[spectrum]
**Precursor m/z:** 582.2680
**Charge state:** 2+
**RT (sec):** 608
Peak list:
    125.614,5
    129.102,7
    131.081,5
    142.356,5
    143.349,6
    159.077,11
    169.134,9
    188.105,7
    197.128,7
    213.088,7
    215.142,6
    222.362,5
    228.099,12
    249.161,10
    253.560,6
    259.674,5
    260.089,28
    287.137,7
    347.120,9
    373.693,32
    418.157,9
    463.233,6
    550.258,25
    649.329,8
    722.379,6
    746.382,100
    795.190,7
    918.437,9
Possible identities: {"ASSGDPVSNSSR": 0.99}
Mods: none
Formula: C44H74N16O21
Precursor error: +0.0 ppm
Intensity explained: 77%
Cleavages seen: 6 of 11
Residues whose order the peaks leave open: A1-S2, G4-D5, N9-R12
Marked peaks: 131.08 -> a2 | 159.08 -> b2 | 169.13 -> int(PV-CO) | 197.13 -> int(PV) | 213.09 -> int(DP) | 228.10 -> b3-H2O | 260.09 -> int(SGD) | 347.12 -> int(SSGD) | 373.69 -> y7++ | 418.16 -> b5 | 463.23 -> y4 | 550.26 -> y5 | 649.33 -> y6 | 746.38 -> y7 | 918.44 -> y9

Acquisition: The sample derives from Marchantia polymorpha. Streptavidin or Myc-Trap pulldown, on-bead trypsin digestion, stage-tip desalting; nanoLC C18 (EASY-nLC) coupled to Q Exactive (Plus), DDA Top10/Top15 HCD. The digestion used trypsin. MS instrument: Q Exactive | fragmentation: HCD.